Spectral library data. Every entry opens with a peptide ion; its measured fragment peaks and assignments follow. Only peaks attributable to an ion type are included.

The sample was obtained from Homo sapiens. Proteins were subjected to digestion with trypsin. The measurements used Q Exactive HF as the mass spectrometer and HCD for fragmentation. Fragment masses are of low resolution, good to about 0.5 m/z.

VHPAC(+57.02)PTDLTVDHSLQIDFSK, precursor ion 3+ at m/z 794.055
(129.17,26) y1-H2O+|(147.18,12) y1+|(209.18,38) a2+|(234.22,19) y2+|(237.24,100) b2+|(381.18,21) y3+|
(496.31,15) y4+|(609.28,15) y5+|(850.33,8) y7+|(899.63,20) y16-H2O++|(908.52,13) y16++|(937.51,16) y8+|
(938.61,10) y8+ iso1|(988.68,14) y17++|(1074.46,12) y9+ or b19++|(1189.53,15) y10+|(1190.63,13) y10+ iso1|(1389.62,9) y12+|
(1390.69,8) y12+ iso1
Posterior probability: 0.99